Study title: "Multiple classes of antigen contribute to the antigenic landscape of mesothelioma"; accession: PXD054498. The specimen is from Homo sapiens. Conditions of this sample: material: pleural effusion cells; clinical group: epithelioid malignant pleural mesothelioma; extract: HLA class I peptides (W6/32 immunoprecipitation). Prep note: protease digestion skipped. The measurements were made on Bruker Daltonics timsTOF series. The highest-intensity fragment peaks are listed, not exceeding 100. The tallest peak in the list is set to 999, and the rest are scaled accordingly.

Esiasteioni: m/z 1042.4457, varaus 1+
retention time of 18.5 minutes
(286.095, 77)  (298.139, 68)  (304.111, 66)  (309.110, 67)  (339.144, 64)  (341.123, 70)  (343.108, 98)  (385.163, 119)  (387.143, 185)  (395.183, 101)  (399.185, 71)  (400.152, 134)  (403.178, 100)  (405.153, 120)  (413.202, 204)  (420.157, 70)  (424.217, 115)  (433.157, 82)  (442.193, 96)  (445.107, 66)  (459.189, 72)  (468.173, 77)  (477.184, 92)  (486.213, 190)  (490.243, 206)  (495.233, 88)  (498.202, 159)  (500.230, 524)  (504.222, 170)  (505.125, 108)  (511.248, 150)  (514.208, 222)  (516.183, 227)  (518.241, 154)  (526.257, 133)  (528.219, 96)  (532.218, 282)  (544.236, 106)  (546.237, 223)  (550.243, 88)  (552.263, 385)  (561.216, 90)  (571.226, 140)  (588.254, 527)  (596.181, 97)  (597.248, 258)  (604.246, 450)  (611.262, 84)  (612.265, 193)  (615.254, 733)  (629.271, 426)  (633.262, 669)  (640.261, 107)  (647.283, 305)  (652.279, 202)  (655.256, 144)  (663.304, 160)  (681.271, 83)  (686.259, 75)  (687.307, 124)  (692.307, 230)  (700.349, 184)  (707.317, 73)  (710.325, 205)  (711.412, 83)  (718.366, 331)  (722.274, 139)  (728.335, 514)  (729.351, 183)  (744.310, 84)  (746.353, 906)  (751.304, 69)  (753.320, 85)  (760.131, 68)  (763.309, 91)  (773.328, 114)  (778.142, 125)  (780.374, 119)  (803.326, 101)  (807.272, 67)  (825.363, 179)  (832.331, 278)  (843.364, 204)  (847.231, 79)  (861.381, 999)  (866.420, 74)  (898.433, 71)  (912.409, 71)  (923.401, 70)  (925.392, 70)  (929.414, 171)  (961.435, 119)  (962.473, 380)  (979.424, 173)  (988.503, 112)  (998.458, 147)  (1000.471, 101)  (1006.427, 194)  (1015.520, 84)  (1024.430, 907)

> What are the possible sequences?
VESSETLDY (99%)

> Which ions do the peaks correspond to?
int ESS-H2O = 286.095, int ESS = 304.111, b4-H2O = 385.163, b4 = 403.178, int SSET = 405.153, int ESSE = 433.157, a5 = 504.222, y4 = 511.248, b5-H2O = 514.208, b5 = 532.218, b6-H2O = 615.254, b6 = 633.262, y5 = 640.261, b7-H2O = 728.335, b7-H2O iso1 = 729.351, b7 = 746.353, b8-H2O = 843.364, b8 = 861.381, y8-H2O = 925.392, parent-H2O = 1024.430

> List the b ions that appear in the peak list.
b4, b5, b6, b7 and b8.

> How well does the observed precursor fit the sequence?
Error in ppm: -11.3 (calculated m/z 1042.4575).

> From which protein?
Ubiquitin carboxyl-terminal hydrolase 47 (USP47, Q96K76), residues 794 to 802.

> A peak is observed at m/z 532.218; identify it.
The ion b5 gives the peak at m/z 532.218; it corresponds to the first 5 residues (VESSE), charge 1+.